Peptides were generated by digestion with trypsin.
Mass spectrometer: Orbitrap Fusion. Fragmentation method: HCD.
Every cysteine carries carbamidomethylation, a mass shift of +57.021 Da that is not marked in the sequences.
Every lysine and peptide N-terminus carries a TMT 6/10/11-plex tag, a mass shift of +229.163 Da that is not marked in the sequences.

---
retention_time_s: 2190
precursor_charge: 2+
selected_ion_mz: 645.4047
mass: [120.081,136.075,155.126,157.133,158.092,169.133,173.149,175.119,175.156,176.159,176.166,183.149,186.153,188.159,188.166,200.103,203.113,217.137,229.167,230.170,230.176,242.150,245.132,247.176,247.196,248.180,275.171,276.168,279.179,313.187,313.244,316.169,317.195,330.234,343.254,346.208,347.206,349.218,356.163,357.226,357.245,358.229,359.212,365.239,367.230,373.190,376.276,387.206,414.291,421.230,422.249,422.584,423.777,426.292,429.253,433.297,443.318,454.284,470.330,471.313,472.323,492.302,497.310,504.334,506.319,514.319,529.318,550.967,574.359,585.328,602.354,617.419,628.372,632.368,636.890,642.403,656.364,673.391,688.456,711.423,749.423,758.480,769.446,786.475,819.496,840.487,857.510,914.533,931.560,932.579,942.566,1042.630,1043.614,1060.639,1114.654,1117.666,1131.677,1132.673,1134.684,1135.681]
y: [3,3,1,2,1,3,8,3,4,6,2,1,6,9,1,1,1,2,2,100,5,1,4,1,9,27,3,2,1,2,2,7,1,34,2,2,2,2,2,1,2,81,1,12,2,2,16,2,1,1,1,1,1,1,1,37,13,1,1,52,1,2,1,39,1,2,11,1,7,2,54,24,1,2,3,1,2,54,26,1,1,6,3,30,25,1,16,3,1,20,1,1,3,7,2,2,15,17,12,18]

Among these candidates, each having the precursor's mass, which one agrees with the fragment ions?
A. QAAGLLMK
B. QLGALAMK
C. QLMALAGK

Answer: C (QLMALAGK). Matched b and y fragment ions: 4 for A, 6 for B and 14 for C.

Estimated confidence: 99%
Explained peaks: 217.14 int(LM-28) | 230.17 cleaved tag | 242.15 int(LAG) | 245.13 int(LM) | 313.19 int(ALAG) | 316.17 int(LMA) | 330.23 a1 | 358.23 b1 | 376.28 y1 | 387.21 int(MALA) | 429.25 int(LMAL) | 433.30 y2 | 443.32 a2 | 454.28 b2-17 | 471.31 b2 | 504.33 y3 | 574.36 a3 | 585.33 b3-17 | 602.35 b3 | 617.42 y4 | 636.89 parent-17^2 | 656.36 b4-17 | 673.39 b4 | 688.46 y5 | 758.48 a5 | 769.45 b5-17 | 786.48 b5 | 819.50 y6 | 840.49 b6-17 | 857.51 b6 | 914.53 b7 | 932.58 y7